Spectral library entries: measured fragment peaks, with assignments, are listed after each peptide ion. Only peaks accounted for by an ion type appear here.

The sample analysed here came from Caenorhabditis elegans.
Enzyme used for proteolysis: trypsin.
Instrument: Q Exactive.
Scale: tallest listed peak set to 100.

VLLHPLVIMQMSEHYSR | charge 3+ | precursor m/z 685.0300
-----
185.164	100 a2+
795.891	100 y13++
213.159	86 b2+
778.349	75 y6+
864.419	74 y14++
885.581	40 b8+
1168.495	38 y9+
679.342	38 prec-NH3+++
909.395	37 y7+
310.213	28 int. PLV
463.301	28 b4+
1037.442	26 y8+
175.119	24 y1+
-----
Estimated probability: 99%

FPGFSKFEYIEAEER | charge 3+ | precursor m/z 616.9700
-----
633.284	100 y5+
136.076	78 imm Y
746.370	66 y6+
504.242	53 y4+
1185.538	43 y9+
175.119	41 y1+
803.390	41 y13++ iso1
909.431	34 y7+
802.883	32 y13++
304.161	28 y2+
217.134	27 a2+
433.206	25 y3+
851.413	24 y14++
568.277	22 int. KFEY
1038.470	21 y8+
-----
Estimated probability: 90%

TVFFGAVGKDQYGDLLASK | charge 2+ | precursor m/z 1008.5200
-----
1294.656	100 y12+
305.182	36 y3+
201.123	35 b2+
1393.735	34 y13+
1521.797	34 y15+
173.128	29 a2+
234.144	28 y2+
418.266	27 y4+
623.320	27 b6+
605.306	26 b6-H2O+
908.464	25 y17++
999.508	24 prec-H2O++
761.400	23 y15++
348.191	23 b3+
834.933	21 y16++
147.113	14 y1+
-----
Estimated probability: 99%